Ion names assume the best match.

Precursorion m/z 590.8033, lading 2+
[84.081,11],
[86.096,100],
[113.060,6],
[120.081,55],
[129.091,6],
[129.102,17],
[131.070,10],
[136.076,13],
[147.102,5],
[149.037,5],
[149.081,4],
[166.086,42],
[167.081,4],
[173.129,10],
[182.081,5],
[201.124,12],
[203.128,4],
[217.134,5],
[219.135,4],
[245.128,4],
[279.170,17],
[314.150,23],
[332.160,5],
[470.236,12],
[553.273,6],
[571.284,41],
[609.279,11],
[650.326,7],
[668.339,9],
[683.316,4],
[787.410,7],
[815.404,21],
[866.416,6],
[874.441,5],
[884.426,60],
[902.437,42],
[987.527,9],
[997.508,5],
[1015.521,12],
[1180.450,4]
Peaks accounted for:
- imm L/I, 86.096
- imm F, 120.081
- y1, 166.086
- int SL-CO, 173.129
- int SL, 201.124
- int PF-CO, 217.134
- int PF, 245.128
- y2, 279.170
- int PFS-H2O, 314.150
- int PFS, 332.160
- b4, 470.236
- b5-H2O, 553.273
- b5, 571.284
- b6-H2O, 650.326
- b6, 668.339
- a7, 787.410
- b7, 815.404
- a8, 874.441
- b8-H2O, 884.426
- b8, 902.437
- a9, 987.527
- b9-H2O, 997.508
- b9, 1015.521
Sequence: RTPDTPFSLF
Confidence: secure
Also possible: nothing close
Modifications: none; Formula: C55H81N13O16; Calculated monoisotopic mass: 1179.5924 Da; Precursor mass error: -0.3 ppm; Explained intensity: 81%; Protein match: Glutathione S-transferase LANCL1 (LANCL1, O43813); Species: Homo sapiens; Precursor neutral mass: 1179.592 Da

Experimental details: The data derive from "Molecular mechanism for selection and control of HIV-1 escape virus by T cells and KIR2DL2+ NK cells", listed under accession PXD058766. Species in the dataset: Homo sapiens and Human immunodeficiency virus 1. Experimental condition: strain: CD4.221-C*12:02; material: B lymphoblastoid cells; treatment: HIV-1 NL4-3 PolV472A infection; genotype: virus Pol V472A mutant; time: 3 days post infection; extract: HLA class I peptides (W6/32 immunoprecipitation); fraction: even fraction pool. The workflow contained no protease digestion step. What were the spectra measured on? Q Exactive HF.